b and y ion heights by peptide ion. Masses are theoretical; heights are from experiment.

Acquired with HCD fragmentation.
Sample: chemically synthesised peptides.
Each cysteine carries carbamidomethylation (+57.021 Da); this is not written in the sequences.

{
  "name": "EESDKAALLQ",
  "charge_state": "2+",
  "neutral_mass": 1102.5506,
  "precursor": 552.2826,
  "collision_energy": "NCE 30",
  "m_z": [147.076, 259.092, 260.160, 373.245, 589.246, 643.414, 660.284, 731.321, 758.441, 844.405, 845.473, 957.489],
  "h": [1.00, 0.06, 0.30, 0.01, 0.01, 0.01, 0.01, 0.06, 0.02, 0.17, 0.12, 0.10],
  "label": ["y1", "b2", "y2", "y3", "b5", "y6", "b6", "b7", "y7", "b8", "y8", "b9"]
}

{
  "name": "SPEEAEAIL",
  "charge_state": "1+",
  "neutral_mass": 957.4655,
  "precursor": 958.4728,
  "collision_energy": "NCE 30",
  "m_z": [185.092, 314.135, 443.177, 514.214, 643.257, 714.294, 827.378],
  "h": [0.12, 0.22, 0.50, 0.53, 0.67, 1.00, 0.21],
  "label": ["b2", "b3", "b4", "b5", "b6", "b7", "b8"]
}

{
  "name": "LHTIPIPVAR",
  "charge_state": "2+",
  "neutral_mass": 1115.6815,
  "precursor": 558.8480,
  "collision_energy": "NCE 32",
  "m_z": [175.119, 251.150, 352.198, 442.277, 465.282, 502.306, 555.361, 652.414, 765.498, 866.546],
  "h": [0.06, 0.78, 0.31, 0.07, 0.03, 0.12, 0.02, 1.00, 0.28, 0.79],
  "label": ["y1", "b2", "b3", "y4", "b4", "y9^2", "y5", "y6", "y7", "y8"]
}

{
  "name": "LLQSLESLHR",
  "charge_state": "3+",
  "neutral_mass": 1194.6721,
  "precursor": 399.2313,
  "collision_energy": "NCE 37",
  "m_z": [156.593, 175.119, 213.135, 227.175, 256.651, 312.178, 321.172, 377.714, 425.262, 512.294, 641.337, 754.421, 841.453, 969.511],
  "h": [0.06, 0.94, 0.03, 0.11, 0.03, 0.45, 0.02, 0.02, 0.24, 1.00, 0.81, 0.36, 0.50, 0.03],
  "label": ["y2^2", "y1", "y3^2", "b2", "y4^2", "y2", "y5^2", "y6^2", "y3", "y4", "y5", "y6", "y7", "y8"]
}

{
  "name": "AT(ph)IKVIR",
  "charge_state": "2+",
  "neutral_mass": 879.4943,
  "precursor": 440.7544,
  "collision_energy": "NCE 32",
  "m_z": [175.119, 253.058, 258.187, 288.203, 314.729, 387.271, 515.366, 628.450],
  "h": [0.17, 0.01, 0.14, 0.18, 0.12, 0.86, 1.00, 0.17],
  "label": ["y1", "b2", "y4^2", "y2", "y5^2", "y3", "y4", "y5"]
}

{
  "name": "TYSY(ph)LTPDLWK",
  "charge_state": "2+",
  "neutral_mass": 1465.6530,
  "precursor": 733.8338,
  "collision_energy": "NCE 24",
  "m_z": [147.113, 265.118, 333.192, 352.150, 446.276, 595.180, 601.778, 658.356, 683.310, 708.264, 759.404, 809.312, 872.488, 1115.517, 1134.475, 1202.549],
  "h": [0.16, 0.54, 0.07, 0.10, 0.03, 0.11, 0.63, 0.86, 0.21, 0.13, 0.53, 0.18, 0.30, 0.17, 0.05, 1.00],
  "label": ["y1", "b2", "y2", "b3", "y3", "b4", "y9^2", "y5", "y10^2", "b5", "y6", "b6", "y7", "y8", "b9", "y9"]
}

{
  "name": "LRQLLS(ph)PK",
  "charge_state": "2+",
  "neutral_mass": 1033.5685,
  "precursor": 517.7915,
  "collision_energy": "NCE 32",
  "m_z": [147.113, 244.166, 270.192, 398.251, 411.164, 511.335, 624.419],
  "h": [0.29, 1.00, 0.09, 0.09, 0.08, 0.30, 0.46],
  "label": ["y1", "y2", "b2", "b3", "y3", "b4", "b5"]
}

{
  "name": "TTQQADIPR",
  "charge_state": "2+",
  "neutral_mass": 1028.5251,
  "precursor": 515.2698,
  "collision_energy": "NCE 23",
  "m_z": [203.103, 272.172, 331.161, 350.193, 385.256, 414.222, 459.220, 464.746, 500.283, 530.257, 571.320, 645.284, 699.378, 758.368, 827.437, 928.485],
  "h": [0.54, 0.89, 0.10, 0.02, 0.35, 1.00, 0.21, 0.31, 0.50, 0.13, 0.80, 0.11, 0.94, 0.13, 0.69, 0.02],
  "label": ["b2", "y2", "b3", "y6^2", "y3", "y7^2", "b4", "y8^2", "y4", "b5", "y5", "b6", "y6", "b7", "y7", "y8"]
}

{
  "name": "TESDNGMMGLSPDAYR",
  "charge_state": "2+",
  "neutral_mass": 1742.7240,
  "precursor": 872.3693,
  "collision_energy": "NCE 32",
  "m_z": [175.119, 231.098, 318.130, 338.182, 409.219, 433.157, 621.299, 708.331, 821.415, 878.437, 1009.477, 1140.518, 1197.539, 1311.582, 1426.609, 1513.641],
  "h": [0.20, 0.25, 0.04, 0.08, 0.36, 0.03, 0.48, 0.64, 0.18, 1.00, 0.88, 0.19, 0.33, 0.16, 0.11, 0.10],
  "label": ["y1", "b2", "b3", "y2", "y3", "b4", "y5", "y6", "y7", "y8", "y9", "y10", "y11", "y12", "y13", "y14"]
}

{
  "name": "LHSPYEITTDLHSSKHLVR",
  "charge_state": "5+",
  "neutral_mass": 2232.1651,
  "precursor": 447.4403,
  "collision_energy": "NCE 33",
  "m_z": [175.119, 251.150, 262.669, 274.187, 321.854, 326.716, 338.182, 359.549, 370.232, 387.271, 397.891, 413.748, 431.574, 435.235, 465.256, 482.278, 524.330, 538.820, 596.333, 598.298, 646.857, 652.425, 697.381, 727.341, 739.457, 826.489, 963.548],
  "h": [0.43, 1.00, 0.50, 0.23, 0.07, 0.02, 0.82, 0.12, 0.02, 0.56, 0.15, 0.32, 0.32, 0.13, 0.24, 0.95, 0.56, 0.49, 0.69, 0.48, 0.75, 0.18, 0.70, 0.37, 0.42, 0.93, 0.24],
  "label": ["y1", "b2", "y4^2", "y2", "y8^3", "y5^2", "b3", "y9^3", "y6^2", "y3", "y10^3", "y7^2", "y11^3", "b4", "y12^3", "y8^2", "y4", "y9^2", "y10^2", "b5", "y11^2", "y5", "y12^2", "b6", "y6", "y7", "y8"]
}

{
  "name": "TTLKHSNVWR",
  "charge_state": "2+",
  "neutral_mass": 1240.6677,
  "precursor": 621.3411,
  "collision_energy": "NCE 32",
  "m_z": [175.119, 203.103, 361.198, 399.704, 444.282, 460.267, 463.751, 520.293, 570.817, 574.310, 661.342, 798.401, 881.484, 926.495, 1039.580, 1067.563],
  "h": [0.14, 0.14, 0.05, 0.24, 0.02, 0.02, 0.21, 0.21, 0.11, 0.09, 0.42, 1.00, 0.02, 0.23, 0.10, 0.03],
  "label": ["y1", "b2", "y2", "y6^2", "b4", "y3", "y7^2", "y8^2", "y9^2", "y4", "y5", "y6", "b8", "y7", "y8", "b9"]
}

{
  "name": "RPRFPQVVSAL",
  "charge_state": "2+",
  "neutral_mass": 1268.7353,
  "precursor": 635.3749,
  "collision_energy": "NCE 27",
  "m_z": [132.102, 203.139, 254.161, 290.171, 389.239, 391.725, 410.262, 441.259, 490.793, 534.309, 557.331, 569.828, 713.419, 860.488, 881.510, 1016.589, 1113.641],
  "h": [0.18, 0.20, 0.28, 0.11, 0.07, 0.10, 0.08, 0.31, 0.65, 0.53, 0.19, 1.00, 0.12, 0.06, 0.06, 0.33, 0.39],
  "label": ["y1", "y2", "b2", "y3", "y4", "b6^2", "b3", "b7^2", "b8^2", "b9^2", "b4", "b10^2", "y7", "y8", "b7", "y9", "y10"]
}

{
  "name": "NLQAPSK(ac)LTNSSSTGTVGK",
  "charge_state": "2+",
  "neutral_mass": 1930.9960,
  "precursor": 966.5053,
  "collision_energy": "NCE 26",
  "m_z": [204.134, 228.134, 303.203, 356.193, 427.230, 562.320, 649.352, 736.384, 753.394, 781.420, 788.912, 823.416, 852.942, 909.484, 937.458, 1038.506, 1151.590, 1408.728, 1505.781, 1576.818],
  "h": [0.10, 0.11, 0.04, 0.40, 0.35, 0.03, 0.03, 0.03, 0.50, 0.04, 0.26, 0.09, 0.18, 0.03, 0.13, 0.23, 0.18, 0.04, 1.00, 0.28],
  "label": ["y2", "b2", "y3", "b3", "b4", "y6", "y7", "y8", "y15^2", "b7", "y16^2", "y9", "y17^2", "y18^2", "y10", "y11", "y12", "y14", "y15", "y16"]
}

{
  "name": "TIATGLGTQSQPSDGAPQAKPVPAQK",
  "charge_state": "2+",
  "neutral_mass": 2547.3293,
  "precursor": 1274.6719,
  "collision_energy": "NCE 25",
  "m_z": [443.261, 639.382, 1058.548, 1063.626, 1132.088, 1167.606, 1191.684, 1357.659, 1490.796],
  "h": [0.75, 0.75, 0.50, 0.50, 0.25, 0.50, 0.75, 0.50, 1.00],
  "label": ["y4", "y6", "b11", "y10", "y23^2", "y24^2", "y12", "b14", "y15"]
}